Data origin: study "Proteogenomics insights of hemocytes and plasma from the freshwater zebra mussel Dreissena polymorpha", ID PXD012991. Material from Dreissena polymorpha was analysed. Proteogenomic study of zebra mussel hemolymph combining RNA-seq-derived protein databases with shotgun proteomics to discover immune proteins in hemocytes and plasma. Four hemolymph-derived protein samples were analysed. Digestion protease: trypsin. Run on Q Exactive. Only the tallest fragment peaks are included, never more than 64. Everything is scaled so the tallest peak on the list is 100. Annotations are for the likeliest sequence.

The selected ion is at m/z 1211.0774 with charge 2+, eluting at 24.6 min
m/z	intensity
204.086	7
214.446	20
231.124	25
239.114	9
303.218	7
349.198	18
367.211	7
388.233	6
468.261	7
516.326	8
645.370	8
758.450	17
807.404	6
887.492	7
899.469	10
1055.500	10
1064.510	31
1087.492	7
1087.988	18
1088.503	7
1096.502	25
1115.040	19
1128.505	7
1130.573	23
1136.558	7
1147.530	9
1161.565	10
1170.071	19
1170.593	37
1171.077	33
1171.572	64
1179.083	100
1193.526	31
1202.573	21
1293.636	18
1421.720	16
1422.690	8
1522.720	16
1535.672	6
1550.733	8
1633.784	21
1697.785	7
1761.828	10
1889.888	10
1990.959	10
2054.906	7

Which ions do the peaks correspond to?
y2 +RK (303.218), y4 +NV (516.326), y5 +E (645.370), y6 +L (758.450), y7 +E (887.492), y9 +NE (1130.573), y10 +Y (1293.636), y11 +Q (1421.720), y12 +E (1550.733), y13 +M[Oxidation] (1697.785), y16 +TQQ (2054.906), y17^2 +H (1096.502), b3 +TKH (367.211), b4 +T (468.261), b9 (1128.505), y13-CH4SO (1633.784), y14-CH4SO (1761.828), y15-CH4SO (1889.888), y17-CH4SO^2 (1064.510), y17-H2O^2 (1087.492), y17-NH3^2 (1087.988), b3-H2O (349.198), b7-CH4SO (807.404), precursor-NH3^2 (1202.573)

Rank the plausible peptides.
TKHTQQM[Oxidation]EQYNEELENVRK (confident)

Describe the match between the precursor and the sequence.
The calculated m/z comes out at 1211.0768, for an error of +0.5 ppm.

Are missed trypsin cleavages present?
The number of missed sites is 2: after K2 and R18.

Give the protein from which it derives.
Myosin motor domain-containing protein (DPMN_026642, A0A9D4RDQ0), residues 1092 to 1110 (not unique: other genes encoding it, 1).

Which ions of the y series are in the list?
y2, y4, y5, y6, y7, y9, y10, y11, y12, y13, y16 and y17.